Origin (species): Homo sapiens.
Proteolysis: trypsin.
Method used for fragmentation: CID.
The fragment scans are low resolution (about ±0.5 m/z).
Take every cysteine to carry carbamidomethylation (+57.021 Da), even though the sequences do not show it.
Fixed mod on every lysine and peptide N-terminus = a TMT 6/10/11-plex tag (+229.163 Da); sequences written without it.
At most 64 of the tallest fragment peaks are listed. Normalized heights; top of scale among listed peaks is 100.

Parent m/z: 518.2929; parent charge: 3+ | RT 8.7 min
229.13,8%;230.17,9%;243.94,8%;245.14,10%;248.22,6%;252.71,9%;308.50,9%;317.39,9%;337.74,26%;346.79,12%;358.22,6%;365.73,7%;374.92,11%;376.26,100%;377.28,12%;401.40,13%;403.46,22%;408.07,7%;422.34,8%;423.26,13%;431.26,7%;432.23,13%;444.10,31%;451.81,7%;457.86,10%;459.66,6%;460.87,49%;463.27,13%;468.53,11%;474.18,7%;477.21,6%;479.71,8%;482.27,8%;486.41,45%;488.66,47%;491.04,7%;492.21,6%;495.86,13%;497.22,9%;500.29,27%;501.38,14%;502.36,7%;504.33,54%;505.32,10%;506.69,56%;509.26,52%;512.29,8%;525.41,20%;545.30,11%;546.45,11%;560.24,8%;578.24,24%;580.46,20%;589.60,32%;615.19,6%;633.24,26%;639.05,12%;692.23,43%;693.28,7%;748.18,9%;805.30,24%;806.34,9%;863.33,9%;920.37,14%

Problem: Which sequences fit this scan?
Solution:
- TITM(+15.99)LDEQK - 99%

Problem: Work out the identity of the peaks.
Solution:
252.71 y2++
337.74 b4-H2O++
346.79 b4++
358.22 y1-H2O
365.73 y4-H2O++
374.92 y4++
376.26 y1
377.28 y1 M+1
403.46 b5++
431.26 y5++
444.10 b2
451.81 b6-H2O++
460.87 b6++
504.33 y2
505.32 y2 M+1
512.29 p-H2O+++
525.41 b7++
545.30 b3
589.60 b8++
615.19 y3-H2O
633.24 y3
692.23 b4
693.28 b4 M+1
748.18 y4
805.30 b5
806.34 b5 M+1
920.37 b6

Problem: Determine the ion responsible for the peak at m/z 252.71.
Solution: m/z 252.71 is y2++: the last 2 residues (QK), charge 2+.